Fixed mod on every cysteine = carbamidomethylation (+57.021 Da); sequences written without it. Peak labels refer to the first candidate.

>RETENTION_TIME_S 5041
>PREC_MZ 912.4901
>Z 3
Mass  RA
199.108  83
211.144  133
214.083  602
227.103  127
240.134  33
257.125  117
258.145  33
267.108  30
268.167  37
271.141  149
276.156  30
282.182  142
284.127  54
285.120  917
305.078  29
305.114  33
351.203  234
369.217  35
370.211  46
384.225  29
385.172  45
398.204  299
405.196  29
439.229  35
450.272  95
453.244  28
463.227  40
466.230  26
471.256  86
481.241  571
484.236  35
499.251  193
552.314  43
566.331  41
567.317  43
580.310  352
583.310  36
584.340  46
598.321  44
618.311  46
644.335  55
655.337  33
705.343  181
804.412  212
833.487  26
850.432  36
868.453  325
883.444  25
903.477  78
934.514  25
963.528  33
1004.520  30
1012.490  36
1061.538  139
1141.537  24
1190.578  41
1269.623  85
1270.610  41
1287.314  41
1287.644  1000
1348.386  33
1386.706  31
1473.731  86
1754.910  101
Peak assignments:
276.16 → y2+
405.20 → y3+
618.31 → y5+
705.34 → y6+
804.41 → y7+
903.48 → y8+
1004.52 → y9+
1061.54 → y10+
1190.58 → y11+
1287.64 → y12+
644.34 → y12++
1386.71 → y13+
1473.73 → y14+
1754.91 → y17+
934.51 → y18++
214.08 → b2+
285.12 → b3+
398.20 → b4+
499.25 → b5+
598.32 → b6+
655.34 → b7+
868.45 → b9+
258.15 → y2-H2O+
1269.62 → y12-H2O+
1270.61 → y12-NH3+
267.11 → b3-H2O+
481.24 → b5-H2O+
580.31 → b6-H2O+
850.43 → b9-H2O+
963.53 → b10-H2O+
257.13 → a3+
370.21 → a4+
471.26 → a5+
199.11 → internal PE-CO
211.14 → internal LP
227.10 → internal PE
271.14 → internal VGN
282.18 → internal PLA
284.13 → internal PEG
369.22 → internal PLAS
384.23 → internal GNVL
385.17 → internal PEGT
583.31 → internal PEGTVV
Proposed sequence: [Formyl]-NAALTVGNVLPLASVPEGTVVSNVEEK, probability 90%
Chemical formula: C119H199N31O42
Calculated monoisotopic mass: 2734.4389 Da
Error: +3.5 ppm
Matched intensity: 87%
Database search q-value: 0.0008
Species: Sordaria macrospora
Observed mass: 2734.448 Da
Residues the ladder does not order: N1-A2, N8-V9, P11-A13, N23-V24, E26-K27

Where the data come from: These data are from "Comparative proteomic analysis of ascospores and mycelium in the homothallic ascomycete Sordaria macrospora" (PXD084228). Sampled organism(s): Sordaria macrospora. The study compares the proteomes of wild-type Sordaria macrospora sexual spores (ascospores) and vegetative mycelium to understand spore stress resistance. Three biological replicates per stage were analysed by label-free quantitative LC-MS after gel fractionation of each sample. Sample conditions: genotype: wild type; medium: SWG medium. The peptides come from proteins digested with trypsin. These are HCD spectra acquired on Q Exactive HF.